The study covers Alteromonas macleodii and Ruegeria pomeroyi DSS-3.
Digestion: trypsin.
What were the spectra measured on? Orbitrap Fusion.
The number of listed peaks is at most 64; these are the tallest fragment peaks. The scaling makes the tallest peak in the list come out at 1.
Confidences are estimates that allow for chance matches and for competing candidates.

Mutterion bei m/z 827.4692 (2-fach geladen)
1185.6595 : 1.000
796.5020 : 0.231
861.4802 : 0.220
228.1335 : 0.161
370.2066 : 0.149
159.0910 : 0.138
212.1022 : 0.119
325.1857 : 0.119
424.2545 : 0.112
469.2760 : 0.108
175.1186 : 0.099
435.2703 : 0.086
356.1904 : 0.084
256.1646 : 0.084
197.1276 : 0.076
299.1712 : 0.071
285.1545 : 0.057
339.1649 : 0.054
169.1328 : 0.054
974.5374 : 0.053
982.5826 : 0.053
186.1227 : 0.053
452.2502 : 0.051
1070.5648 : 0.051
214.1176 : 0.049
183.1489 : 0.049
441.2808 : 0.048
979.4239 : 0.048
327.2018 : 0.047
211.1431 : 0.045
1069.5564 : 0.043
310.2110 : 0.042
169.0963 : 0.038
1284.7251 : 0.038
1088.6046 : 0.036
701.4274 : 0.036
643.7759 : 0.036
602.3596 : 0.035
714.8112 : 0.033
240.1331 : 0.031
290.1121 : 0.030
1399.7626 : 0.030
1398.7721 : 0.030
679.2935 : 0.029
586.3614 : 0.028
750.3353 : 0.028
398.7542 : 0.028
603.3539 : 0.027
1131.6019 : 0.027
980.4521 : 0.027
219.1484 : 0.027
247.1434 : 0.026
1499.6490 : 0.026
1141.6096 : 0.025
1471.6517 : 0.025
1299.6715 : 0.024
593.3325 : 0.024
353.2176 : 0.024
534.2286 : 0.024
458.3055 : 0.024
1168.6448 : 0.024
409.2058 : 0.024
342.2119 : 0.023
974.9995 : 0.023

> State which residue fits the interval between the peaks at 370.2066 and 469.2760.
Gap of 99.0694 observed, consistent with residue mass 99.0684 for valine (V).

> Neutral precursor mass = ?
Computed: 1652.924 Da. Method: (m/z − 1.00728) × 2.

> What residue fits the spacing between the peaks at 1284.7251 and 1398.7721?
Taking the difference yields 114.0470, in agreement with asparagine (N), residue mass 114.0429.

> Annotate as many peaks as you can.
169.13 [int. VP-CO]; 175.12 [y1]; 183.15 [int. LP-CO]; 186.12 [int. NV-CO]; 197.13 [int. VP]; 211.14 [int. LP]; 212.10 [int. PN]; 214.12 [int. NV]; 228.13 [int. LN]; 256.16 [b3]; 299.17 [int. ALN]; 325.19 [int. PNL]; 327.20 [int. LNV]; 342.21 [a4]; 370.21 [b4]; 424.25 [int. LNVP]; 435.27 [y3]; 441.28 [a5]; 452.25 [b5-NH3]; 469.28 [b5]; 593.33 [y10^2]; 861.48 [y7]; 1088.60 [y9]; 1185.66 [y10]; 1284.73 [y11]; 1398.77 [y12]

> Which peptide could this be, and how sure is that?
1. AALNVPNLPITDIFR, 99%

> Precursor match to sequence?
-0.7 ppm, based on a calculated m/z of 827.4698.

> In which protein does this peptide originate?
Non-ribosomal peptide synthetase (SPO0847, Q5LV55, Ruegeria pomeroyi), residues 1471 to 1485.

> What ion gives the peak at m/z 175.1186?
The ion observed at m/z 175.1186 is y1. It represents the last residue (R), charge 1+.